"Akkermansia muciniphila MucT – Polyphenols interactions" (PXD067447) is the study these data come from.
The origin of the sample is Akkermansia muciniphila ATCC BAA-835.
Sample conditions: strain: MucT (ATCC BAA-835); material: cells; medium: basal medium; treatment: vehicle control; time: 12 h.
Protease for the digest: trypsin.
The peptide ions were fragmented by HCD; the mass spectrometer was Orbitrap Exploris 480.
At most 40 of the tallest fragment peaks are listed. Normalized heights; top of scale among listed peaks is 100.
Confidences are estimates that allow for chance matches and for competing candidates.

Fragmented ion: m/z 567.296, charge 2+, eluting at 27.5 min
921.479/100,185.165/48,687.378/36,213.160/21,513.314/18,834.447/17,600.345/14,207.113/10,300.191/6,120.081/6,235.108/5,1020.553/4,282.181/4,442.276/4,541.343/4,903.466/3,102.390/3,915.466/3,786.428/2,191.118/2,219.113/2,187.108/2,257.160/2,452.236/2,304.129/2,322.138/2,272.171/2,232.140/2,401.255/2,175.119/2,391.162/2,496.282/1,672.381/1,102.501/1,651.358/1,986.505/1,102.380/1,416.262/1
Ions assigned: 175.119: y1 +R; 272.171: y2 +P; 442.276: y4 +GL; 541.343: y5 +V; 672.381: y6 +M; 786.428: y7 +N; 915.466: y8 +E; 986.505: y9 +A; 219.113: b2 +FA; 191.118: a2; 120.081: immonium F
Best match: FAENMVGLPR (prob. 0.90)
PTMs: none
Monoisotopic mass: 1132.5699 Da
Explained intensity: 8%
Backbone bonds with an ion: 8 of 9
From protein: Uncharacterized protein (Amuc_1569, B2ULK3)
Residues the ladder does not order: G7-L8
Probably co-isolated: LVSFSSPALGR, charge 2, m/z 567.32; its peaks: 213.160: b2; 232.140: y2; 300.191: b3; 416.262: y4; 513.314: y5; 600.345: y6; 687.378: y7; 834.447: y8; 921.479: y9